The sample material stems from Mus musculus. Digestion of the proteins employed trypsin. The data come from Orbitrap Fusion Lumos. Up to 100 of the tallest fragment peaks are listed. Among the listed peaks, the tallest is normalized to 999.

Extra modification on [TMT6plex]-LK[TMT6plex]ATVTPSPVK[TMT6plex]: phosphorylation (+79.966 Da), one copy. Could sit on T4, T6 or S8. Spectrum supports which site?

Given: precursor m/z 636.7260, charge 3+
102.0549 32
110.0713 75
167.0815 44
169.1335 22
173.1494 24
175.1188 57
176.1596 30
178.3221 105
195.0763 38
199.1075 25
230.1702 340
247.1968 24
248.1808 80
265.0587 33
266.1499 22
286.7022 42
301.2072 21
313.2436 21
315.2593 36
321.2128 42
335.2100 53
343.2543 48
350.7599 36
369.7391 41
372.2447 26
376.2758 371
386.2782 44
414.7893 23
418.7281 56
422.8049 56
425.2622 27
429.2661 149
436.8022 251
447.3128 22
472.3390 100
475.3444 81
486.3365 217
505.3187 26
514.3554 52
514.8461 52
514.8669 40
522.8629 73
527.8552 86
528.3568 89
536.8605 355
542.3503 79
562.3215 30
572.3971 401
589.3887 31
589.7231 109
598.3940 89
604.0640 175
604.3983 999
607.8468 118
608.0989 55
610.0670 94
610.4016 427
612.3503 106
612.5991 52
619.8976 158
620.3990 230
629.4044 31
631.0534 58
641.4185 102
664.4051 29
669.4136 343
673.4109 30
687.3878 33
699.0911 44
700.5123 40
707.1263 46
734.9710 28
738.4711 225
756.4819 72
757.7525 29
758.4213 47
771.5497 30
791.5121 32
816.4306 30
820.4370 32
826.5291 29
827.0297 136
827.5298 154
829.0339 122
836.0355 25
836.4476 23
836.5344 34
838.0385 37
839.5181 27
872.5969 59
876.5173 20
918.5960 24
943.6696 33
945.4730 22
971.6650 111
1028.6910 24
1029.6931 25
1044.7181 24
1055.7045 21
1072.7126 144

The modification is on S8: [TMT6plex]-LK[TMT6plex]ATVTPS[Phospho]PVK[TMT6plex]. Putting the modification on S8 matches y5++ at 418.7281, b6++ at 536.8605 and b6+ at 1072.7126; putting it on T6 does not. b4++ at 436.8022, b5++ at 486.3365 and b6++ at 536.8605 can be matched with the modification on S8, but not with it on T4.

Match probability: 99%
Explained peaks:
y1+: 376.2758
y2+: 475.3444
y3+: 572.3971
y3++: 286.7022
y5+: 836.4476
y5++: 418.7281
b1+: 343.2543
b2+: 700.5123
b2++: 350.7599
b3+: 771.5497
b3++: 386.2782
b4+: 872.5969
b4++: 436.8022
b5+: 971.6650
b5++: 486.3365
b6+: 1072.7126
b6++: 536.8605
y4-H3PO4+: 641.4185
y4-H3PO4++: 321.2128
y5-H3PO4+: 738.4711
y5-H3PO4++: 369.7391
y6-H3PO4+: 839.5181
b6-H2O++: 527.8552
b8-H3PO4++: 619.8976
a1+: 315.2593
a5+: 943.6696
a6+: 1044.7181
p-H3PO4+++: 604.0640
p-NH3+++: 631.0534
cleaved tag: 230.1702
b6-H2O++ isotope: 528.3568
b8-H3PO4++ isotope: 620.3990